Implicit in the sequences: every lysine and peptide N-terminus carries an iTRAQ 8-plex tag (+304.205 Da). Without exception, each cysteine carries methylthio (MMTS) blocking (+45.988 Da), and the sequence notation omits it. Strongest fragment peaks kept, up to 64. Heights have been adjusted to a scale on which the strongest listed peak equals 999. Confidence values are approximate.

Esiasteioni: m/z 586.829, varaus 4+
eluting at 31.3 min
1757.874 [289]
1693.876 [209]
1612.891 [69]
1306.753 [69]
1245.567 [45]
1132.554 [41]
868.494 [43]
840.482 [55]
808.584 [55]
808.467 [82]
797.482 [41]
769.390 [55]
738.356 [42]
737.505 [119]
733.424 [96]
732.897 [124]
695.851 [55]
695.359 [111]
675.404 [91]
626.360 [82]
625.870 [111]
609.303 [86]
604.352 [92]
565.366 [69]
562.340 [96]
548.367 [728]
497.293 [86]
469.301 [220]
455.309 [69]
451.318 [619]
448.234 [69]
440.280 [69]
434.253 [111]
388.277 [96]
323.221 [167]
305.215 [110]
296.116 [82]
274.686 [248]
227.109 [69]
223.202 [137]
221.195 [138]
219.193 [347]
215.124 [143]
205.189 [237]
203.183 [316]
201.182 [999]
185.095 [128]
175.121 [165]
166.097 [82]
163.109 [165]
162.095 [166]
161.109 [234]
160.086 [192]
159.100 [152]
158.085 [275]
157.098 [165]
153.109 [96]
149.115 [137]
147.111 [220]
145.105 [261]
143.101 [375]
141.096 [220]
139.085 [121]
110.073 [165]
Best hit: KAEPSEVDMNSPK 0.99
Modified residues: only the fixed ones
Elemental formula: C80[13C]21H170N25[15N]3O32S
Monoisotopic mass: 2343.2872 Da
Matched intensity: 23%
Measured neutral mass: 2343.287 Da
Order not fixed by the main ion series: A2-E3, P4-E6, M9-S11
Fragment annotation:
1757.874 [289] n/a
1693.876 [209] n/a
1612.891 [69] n/a
1306.753 [69] n/a
1245.567 [45] n/a
1132.554 [41] n/a
868.494 [43] n/a
840.482 [55] n/a
808.584 [55] n/a
808.467 [82] n/a
797.482 [41] n/a
769.390 [55] n/a
738.356 [42] n/a
737.505 [119] b1
733.424 [96] n/a
732.897 [124] b8^2
695.851 [55] y10-NH3^2
695.359 [111] y10-H2O^2
675.404 [91] b7^2
626.360 [82] n/a
625.870 [111] b6^2
609.303 [86] n/a
604.352 [92] n/a
565.366 [69] n/a
562.340 [96] n/a
548.367 [728] y2
497.293 [86] n/a
469.301 [220] b3^2
455.309 [69] n/a
451.318 [619] y1
448.234 [69] n/a
440.280 [69] n/a
434.253 [111] n/a
388.277 [96] n/a
323.221 [167] n/a
305.215 [110] n/a
296.116 [82] n/a
274.686 [248] y2^2
227.109 [69] n/a
223.202 [137] n/a
221.195 [138] n/a
219.193 [347] n/a
215.124 [143] n/a
205.189 [237] n/a
203.183 [316] n/a
201.182 [999] n/a
185.095 [128] n/a
175.121 [165] n/a
166.097 [82] n/a
163.109 [165] n/a
162.095 [166] n/a
161.109 [234] n/a
160.086 [192] n/a
159.100 [152] n/a
158.085 [275] n/a
157.098 [165] n/a
153.109 [96] n/a
149.115 [137] n/a
147.111 [220] n/a
145.105 [261] n/a
143.101 [375] n/a
141.096 [220] n/a
139.085 [121] n/a
110.073 [165] n/a

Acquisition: Organism: Homo sapiens. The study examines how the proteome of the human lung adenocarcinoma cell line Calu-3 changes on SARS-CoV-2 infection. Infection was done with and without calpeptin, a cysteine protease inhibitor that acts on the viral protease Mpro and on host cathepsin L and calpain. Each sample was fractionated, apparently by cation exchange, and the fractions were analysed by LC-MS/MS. Conditions of this sample: strain: Calu-3; material: cells. Digestion of the proteins employed trypsin. Which instrument? TripleTOF 5600.